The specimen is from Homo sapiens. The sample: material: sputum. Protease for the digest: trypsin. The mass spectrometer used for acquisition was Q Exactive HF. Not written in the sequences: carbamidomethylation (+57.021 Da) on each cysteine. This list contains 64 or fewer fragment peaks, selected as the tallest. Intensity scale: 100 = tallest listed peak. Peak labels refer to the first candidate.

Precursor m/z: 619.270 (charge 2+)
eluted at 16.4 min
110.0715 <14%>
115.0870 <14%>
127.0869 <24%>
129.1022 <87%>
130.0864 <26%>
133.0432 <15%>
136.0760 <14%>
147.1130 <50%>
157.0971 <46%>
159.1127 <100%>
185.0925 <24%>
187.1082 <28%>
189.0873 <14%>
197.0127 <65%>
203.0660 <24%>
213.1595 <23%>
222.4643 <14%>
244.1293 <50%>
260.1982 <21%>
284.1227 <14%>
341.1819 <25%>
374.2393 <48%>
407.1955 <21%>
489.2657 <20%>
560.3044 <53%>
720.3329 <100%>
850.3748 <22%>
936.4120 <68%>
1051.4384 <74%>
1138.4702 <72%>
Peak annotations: 159.1127 is a2 | 720.3329 is y6 | 129.1022 is y1-H2O | 1051.4384 is y9 | 1138.4702 is y10 | 936.4120 is y8 | 560.3044 is y5 | 147.1130 is y1 | 374.2393 is y3 | 187.1082 is b2 | 130.0864 is y1-NH3 | 203.0660 is int(SD) | 260.1982 is y2 | 489.2657 is y4 | 133.0432 is Imm-C(cam) | 284.1227 is b3-H2O
Hits:
* VSDSECADNLK (confidence 0.99)
Mods: only the fixed ones
Theoretical neutral mass: 1236.5292 Da
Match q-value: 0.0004
From protein: WAP four-disulfide core domain protein 2 (WFDC2, Q14508)
Organism: Homo sapiens
Measured neutral mass: 1236.525 Da
Termini: one end was not made by the enzyme
Stretches of unproven order: S4-E5